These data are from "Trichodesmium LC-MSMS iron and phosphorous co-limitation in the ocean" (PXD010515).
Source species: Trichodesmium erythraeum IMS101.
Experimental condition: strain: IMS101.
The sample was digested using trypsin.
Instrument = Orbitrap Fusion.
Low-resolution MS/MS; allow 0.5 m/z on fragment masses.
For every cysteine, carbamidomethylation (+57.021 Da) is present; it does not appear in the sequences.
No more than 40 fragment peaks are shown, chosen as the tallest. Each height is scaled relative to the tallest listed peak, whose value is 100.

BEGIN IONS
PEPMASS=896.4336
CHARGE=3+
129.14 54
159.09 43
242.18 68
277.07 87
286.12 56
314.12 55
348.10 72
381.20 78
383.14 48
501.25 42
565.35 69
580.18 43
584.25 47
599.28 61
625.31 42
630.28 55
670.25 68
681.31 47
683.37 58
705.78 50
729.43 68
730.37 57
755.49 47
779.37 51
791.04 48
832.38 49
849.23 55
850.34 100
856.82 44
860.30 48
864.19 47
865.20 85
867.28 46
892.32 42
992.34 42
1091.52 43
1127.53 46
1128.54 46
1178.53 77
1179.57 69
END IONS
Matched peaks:
ion	m/z
y3	381.20
y5	565.35
y7	779.37
y8	850.34
y11	1178.53
b2	277.07
b3	348.10
b8	860.30
b12++	670.25
b13++	705.78
b14++	755.49
b15++	791.04
y11 13C	1179.57
Peptide call: M[Oxidation]EAAEKLASNYDAVAQEAVDAIYAK
P(correct): 0.90
Modified residues: oxidation on M1
Molecular formula: C116H183N29O42S
Precursor mass error: -0.2 ppm
Bond coverage: 11 of 24
Organism: Trichodesmium erythraeum